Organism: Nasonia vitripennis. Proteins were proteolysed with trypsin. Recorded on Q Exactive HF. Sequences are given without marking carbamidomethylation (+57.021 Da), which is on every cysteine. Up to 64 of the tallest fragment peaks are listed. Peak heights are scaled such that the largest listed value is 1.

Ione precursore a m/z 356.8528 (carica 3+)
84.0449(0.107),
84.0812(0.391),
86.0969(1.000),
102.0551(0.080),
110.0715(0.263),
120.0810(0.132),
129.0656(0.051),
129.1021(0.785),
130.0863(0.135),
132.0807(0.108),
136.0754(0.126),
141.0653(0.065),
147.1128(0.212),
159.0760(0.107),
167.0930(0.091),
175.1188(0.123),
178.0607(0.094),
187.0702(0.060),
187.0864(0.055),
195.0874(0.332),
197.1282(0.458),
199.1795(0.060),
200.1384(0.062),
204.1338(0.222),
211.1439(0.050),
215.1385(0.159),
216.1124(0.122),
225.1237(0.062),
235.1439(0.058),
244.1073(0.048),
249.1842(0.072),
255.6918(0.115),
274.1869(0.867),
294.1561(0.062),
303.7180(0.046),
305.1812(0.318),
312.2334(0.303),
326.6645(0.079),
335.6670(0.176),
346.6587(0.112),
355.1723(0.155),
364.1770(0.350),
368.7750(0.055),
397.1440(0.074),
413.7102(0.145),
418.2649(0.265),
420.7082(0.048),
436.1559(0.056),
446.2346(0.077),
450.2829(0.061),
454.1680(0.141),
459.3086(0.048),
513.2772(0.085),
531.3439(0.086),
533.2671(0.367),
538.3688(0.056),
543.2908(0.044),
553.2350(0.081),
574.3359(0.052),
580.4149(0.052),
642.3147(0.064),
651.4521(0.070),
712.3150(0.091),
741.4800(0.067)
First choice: ELVGHSGDVR
Chance of being right: 0.99
Alternative assignments: none
Mods: none
Chemical formula: C44H73N15O16
Calculated monoisotopic mass: 1067.5360 Da
Share of listed intensity explained: 40%
Cleavages seen: 7 of 9
From protein: Phospholipase A-2-activating protein (100122476, A0A7M7G7F3)
Protein positions: 11-20
Species: Nasonia vitripennis
Labelled peaks: 84.04 = imm E-H2O | 86.10 = imm L/I | 102.06 = a1 | 110.07 = imm H | 175.12 = y1 | 215.14 = a2 | 225.12 = b2-H2O | 274.19 = y2 | 294.16 = internal VGH | 326.66 = y6-H2O++ | 335.67 = y6++ | 355.17 = y7-H2O++ | 364.18 = y7++ | 397.14 = internal HSGD | 413.71 = y8++ | 446.23 = y4 | 533.27 = y5
Likely also present: AKKPLIITGK (3+), giving 147.11 = y1 | 200.14 = b2 | 204.13 = y2 | 305.18 = y3 | 418.26 = y4 | 538.37 = b5 | 651.45 = b6